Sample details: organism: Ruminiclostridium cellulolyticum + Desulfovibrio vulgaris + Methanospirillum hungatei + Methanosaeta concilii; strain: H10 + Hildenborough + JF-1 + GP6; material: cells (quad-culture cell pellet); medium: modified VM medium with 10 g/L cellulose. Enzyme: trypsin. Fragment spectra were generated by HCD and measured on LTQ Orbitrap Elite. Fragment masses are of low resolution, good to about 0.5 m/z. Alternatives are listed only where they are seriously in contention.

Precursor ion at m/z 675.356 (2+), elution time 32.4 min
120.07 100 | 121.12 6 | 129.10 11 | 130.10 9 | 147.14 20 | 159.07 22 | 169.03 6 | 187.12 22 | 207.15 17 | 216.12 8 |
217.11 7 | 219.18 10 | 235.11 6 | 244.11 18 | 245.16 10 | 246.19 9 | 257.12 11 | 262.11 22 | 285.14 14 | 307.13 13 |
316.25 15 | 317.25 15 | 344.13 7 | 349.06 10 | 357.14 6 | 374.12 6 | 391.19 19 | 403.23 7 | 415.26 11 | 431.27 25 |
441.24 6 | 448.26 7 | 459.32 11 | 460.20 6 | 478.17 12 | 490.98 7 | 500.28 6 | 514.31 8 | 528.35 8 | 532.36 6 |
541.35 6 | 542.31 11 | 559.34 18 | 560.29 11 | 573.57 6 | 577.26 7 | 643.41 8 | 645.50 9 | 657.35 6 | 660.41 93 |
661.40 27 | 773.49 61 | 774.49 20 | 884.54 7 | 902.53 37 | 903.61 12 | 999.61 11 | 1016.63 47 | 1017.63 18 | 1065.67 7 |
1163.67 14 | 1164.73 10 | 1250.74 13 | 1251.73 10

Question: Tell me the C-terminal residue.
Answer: Lysine [K].

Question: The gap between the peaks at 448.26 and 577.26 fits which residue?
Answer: The peaks are 129.00 apart, matching glutamate (E) with residue mass 129.04.

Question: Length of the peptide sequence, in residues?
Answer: Peptide length = 12 residues.

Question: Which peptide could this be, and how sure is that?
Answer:
1. VSFNEITQNAVK (prob. 0.99)

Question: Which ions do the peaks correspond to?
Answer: 147.14 (y1+), 246.19 (y2+), 317.25 (y3+), 559.34 (y5+), 660.41 (y6+), 773.49 (y7+), 902.53 (y8+), 1016.63 (y9+), 1163.67 (y10+), 1250.74 (y11+), 187.12 (b2+), 448.26 (b4+), 577.26 (b5+), 129.10 (y1-H2O+), 541.35 (y5-H2O+), 542.31 (y5-NH3+), 643.41 (y6-NH3+), 884.54 (y8-H2O+), 999.61 (y9-NH3+), 169.03 (b2-H2O+), 316.25 (b3-H2O+), 159.07 (a2+), 431.27 (y4+ or b4-NH3+), 120.07 (immonium F), 661.40 (y6+ isotope), 774.49 (y7+ isotope), 903.61 (y8+ isotope), 1017.63 (y9+ isotope), 1164.73 (y10+ isotope), 1251.73 (y11+ isotope)